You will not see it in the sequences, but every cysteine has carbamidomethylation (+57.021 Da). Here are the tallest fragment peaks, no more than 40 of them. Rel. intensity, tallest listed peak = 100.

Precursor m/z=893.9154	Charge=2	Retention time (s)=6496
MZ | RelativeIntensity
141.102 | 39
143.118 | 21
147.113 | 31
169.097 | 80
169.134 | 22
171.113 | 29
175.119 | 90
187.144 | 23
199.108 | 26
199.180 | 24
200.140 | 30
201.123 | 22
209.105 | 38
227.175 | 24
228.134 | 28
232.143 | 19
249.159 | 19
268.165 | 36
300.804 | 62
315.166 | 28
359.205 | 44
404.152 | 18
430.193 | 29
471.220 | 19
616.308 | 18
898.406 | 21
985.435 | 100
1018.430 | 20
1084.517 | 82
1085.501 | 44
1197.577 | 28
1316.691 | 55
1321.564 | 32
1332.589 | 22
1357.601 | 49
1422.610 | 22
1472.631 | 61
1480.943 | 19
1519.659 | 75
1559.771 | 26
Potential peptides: {"N[+0.9840]AKDCLVSYYYFSR": 0.85}
Precursor mass error: +7.3 ppm
Matched intensity: 33%
Bond coverage: 7 of 13
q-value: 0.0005
Stretches of unproven order: N1-K3, Y9-S13
Peaks accounted for: y7 (985.435); y1 (175.119); y8 (1084.517); y11 (1472.631); y10 (1357.601); b4 (430.193); y9 (1197.577); b3 (315.166); y6 (898.406)

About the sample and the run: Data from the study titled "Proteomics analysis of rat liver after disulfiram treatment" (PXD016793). The analysed material came from Rattus norvegicus. Liver homogenized in sodium deoxycholate buffer, reduced/alkylated (TCEP, chloroacetamide), trypsin digested, SDB-RPS StageTip cleanup; nanoLC C18 120 min gradient, Q Exactive HF-X DDA top20 HCD positive mode; MaxQuant LFQ. The sample: strain: Sprague-Dawley; material: liver; treatment: none (standard diet alone); dose: 0 mg/kg body weight; medium: standard diet; time: 12 weeks. The peptides come from proteins digested with trypsin. These are HCD spectra.